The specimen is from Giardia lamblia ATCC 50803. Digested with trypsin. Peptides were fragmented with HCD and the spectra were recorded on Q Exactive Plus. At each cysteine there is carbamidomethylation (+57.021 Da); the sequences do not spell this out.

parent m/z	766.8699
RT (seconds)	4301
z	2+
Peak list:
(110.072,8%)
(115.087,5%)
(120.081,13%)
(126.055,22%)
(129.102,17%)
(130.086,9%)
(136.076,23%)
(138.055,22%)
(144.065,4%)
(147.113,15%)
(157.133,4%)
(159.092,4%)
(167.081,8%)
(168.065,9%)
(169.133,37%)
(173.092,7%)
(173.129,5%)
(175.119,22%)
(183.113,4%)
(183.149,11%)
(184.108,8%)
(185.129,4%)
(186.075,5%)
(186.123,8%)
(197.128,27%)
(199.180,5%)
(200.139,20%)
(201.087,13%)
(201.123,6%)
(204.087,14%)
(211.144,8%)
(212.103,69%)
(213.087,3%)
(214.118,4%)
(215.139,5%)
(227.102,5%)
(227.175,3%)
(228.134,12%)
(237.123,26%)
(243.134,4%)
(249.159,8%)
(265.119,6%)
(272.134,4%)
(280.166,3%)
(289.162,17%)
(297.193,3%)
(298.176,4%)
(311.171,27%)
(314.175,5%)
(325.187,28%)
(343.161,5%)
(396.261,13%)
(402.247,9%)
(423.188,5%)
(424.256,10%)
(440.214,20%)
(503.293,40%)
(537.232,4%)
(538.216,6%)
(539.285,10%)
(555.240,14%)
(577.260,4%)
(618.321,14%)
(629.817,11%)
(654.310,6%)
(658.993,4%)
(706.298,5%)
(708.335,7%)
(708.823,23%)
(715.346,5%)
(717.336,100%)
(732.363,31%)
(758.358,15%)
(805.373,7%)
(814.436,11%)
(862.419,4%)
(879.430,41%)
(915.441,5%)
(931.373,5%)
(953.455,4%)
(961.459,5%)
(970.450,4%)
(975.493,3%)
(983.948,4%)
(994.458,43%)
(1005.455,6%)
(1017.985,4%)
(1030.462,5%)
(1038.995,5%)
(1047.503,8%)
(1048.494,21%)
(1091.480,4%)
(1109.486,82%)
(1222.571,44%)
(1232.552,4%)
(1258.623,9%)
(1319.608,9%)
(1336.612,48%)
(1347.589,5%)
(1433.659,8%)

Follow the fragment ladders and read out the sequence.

The 2+ precursor at m/z 766.8699 corresponds to a neutral mass of 1531.725 Da.

For the y series, read from the C-terminus and start from water plus a proton (19.018):
y1 175.119: +156.101 = R
y2 289.162: +114.043 = N
y3 402.247: +113.085 = L/I
y4 503.293: +101.046 = T
y5 618.321: +115.028 = D
y6 732.363: +114.042 = N
y7 879.430: +147.067 = F
y8 994.458: +115.028 = D
y9 1109.486: +115.028 = D
y10 1222.571: +113.085 = L/I
y11 1336.612: +114.041 = N
y12 1433.659: +97.047 = P
Delta (MH+ - last y): 99.07 = V

Start at 1.007 (a proton) and follow the b series from the N-terminus:
b2 197.128: +196.121 = possibly P + V
b3 311.171: +114.043 = N
b4 424.256: +113.085 = L/I
b5 539.285: +115.029 = D
b6 654.310: +115.025 = D

The spectrum matches VPNLDDFNDTINR, whose calculated mass is 1531.727 Da. Caveat: nothing in these steps tells L from I.

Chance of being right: 0.99
Assigned peaks: y12²⁺ (717.336); y9 (1109.486); PN internal (212.103); y11 (1336.612); y10 (1222.571); y8 (994.458); y7 (879.430); y4 (503.293); a2 (169.133); y6 (732.363); PNL internal (325.187); b3 (311.171); b2 (197.128); y12-NH3²⁺ (708.823); y1 (175.119); PNLD internal (440.214); NL-CO internal (200.139); y2 (289.162); precursor-NH3²⁺ (758.358); PNLDD internal (555.240); y5 (618.321); a4 (396.261); imm F (120.081); NL internal (228.134); b4 (424.256); b5 (539.285); y3 (402.247); PN-CO internal (184.108); y12 (1433.659); y12-H2O²⁺ (708.335); b6 (654.310); TI internal (215.139); NLD internal (343.161); y9-H2O (1091.480); y2-NH3 (272.134)